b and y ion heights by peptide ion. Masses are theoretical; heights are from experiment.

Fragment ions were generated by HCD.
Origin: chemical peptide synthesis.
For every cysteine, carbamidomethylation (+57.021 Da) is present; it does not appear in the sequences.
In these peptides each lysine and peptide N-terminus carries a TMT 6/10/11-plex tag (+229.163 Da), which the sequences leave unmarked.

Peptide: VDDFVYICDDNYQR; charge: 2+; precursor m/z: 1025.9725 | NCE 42
175.119=0.45 y1
303.178=0.09 y2
329.239=0.22 b1
444.266=0.34 b2
466.241=0.07 y3
559.292=1.00 b3
580.284=0.48 y4
695.311=0.19 y5
706.361=0.34 b4
805.429=0.27 b5
810.338=0.03 y6
968.493=0.12 b6
970.368=0.03 y7
1081.577=0.02 b7
1083.452=0.02 y8
1246.516=0.02 y9
1345.584=0.01 y10
1492.653=0.03 y11

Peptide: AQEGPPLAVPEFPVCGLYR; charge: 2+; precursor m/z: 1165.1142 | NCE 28
175.119=0.08 y1
301.207=0.12 b1
429.266=0.18 b2
558.308=0.47 b3
615.330=0.32 b4
668.318=0.11 y5
857.953=0.12 y15++
864.440=0.17 y7
922.520=0.12 b7
993.557=0.32 b8
1011.508=0.22 y8
1092.625=0.89 b9
1237.603=1.00 y10
1318.720=0.11 b11
1336.672=0.15 y11
1407.709=0.17 y12
1465.789=0.11 b12
1714.899=0.10 y15

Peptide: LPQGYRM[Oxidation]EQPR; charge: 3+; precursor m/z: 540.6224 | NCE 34
175.119=0.28 y1
272.172=0.41 y2
338.658=0.03 y5++
343.254=1.00 b1
400.230=0.25 y3
416.708=0.02 y6++
440.307=0.02 b2
472.779=0.35 b6++
526.751=0.02 y8++
529.273=0.22 y4
546.297=0.04 b7++
568.366=0.11 b3
610.818=0.26 b8++
625.387=0.21 b4
639.306=0.25 y10++
674.848=0.31 b9++
676.308=0.07 y5
723.374=0.04 b10++
788.450=0.05 b5

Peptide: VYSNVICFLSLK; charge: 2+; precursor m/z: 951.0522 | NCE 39
329.239=1.00 b1
376.276=0.87 y1
489.360=0.39 y2
492.302=0.43 b2
576.392=0.72 y3
579.334=0.25 b3
689.476=0.30 y4
693.377=0.89 b4
792.445=0.87 b5
836.544=0.32 y5
905.529=0.59 b6
996.575=0.50 y6
1065.560=0.28 b7
1109.659=0.42 y7
1208.727=0.09 y8
1212.628=0.20 b8
1322.770=0.07 y9
1325.713=0.22 b9
1409.802=0.13 y10
1412.745=0.15 b10
1572.866=0.21 y11

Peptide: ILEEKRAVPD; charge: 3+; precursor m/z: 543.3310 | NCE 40
231.098=1.00 y2
330.166=0.03 y3
343.254=0.38 b1
456.338=0.23 b2
457.785=0.36 y6++
522.306=0.15 y7++
536.344=0.21 b5++
585.381=0.24 b3
586.827=0.04 y8++
614.395=0.03 b6++
643.369=0.20 y9++
649.913=0.03 b7++
699.448=0.01 b8++
714.424=0.12 b4
914.562=0.02 y6
1285.731=0.01 y9

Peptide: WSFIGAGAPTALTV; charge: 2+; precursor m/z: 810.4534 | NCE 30
219.134=0.13 y2
332.218=0.01 y3
416.250=0.03 b1
503.282=0.03 b2
601.356=0.10 y6
650.350=0.06 b3
763.434=0.13 b4
820.456=0.07 b5
891.493=0.12 b6
948.514=0.23 b7
1019.551=1.00 b8
1217.652=0.05 b10
1288.689=0.10 b11
1401.773=0.03 b12

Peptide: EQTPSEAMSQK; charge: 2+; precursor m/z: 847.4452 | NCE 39
359.213=0.89 b1
376.276=0.53 y1
487.271=1.00 b2
504.334=0.27 y2
553.789=0.03 y8++
588.319=0.78 b3
591.366=0.52 y3
685.372=0.01 b4
722.407=0.28 y4
772.404=0.11 b5
793.444=0.31 y5
901.446=0.26 b6
922.487=0.09 y6
972.484=0.19 b7
1009.519=0.08 y7
1103.524=0.11 b8
1106.571=0.61 y8
1190.556=0.04 b9
1207.619=0.11 y9
1318.615=0.07 b10
1335.678=0.05 y10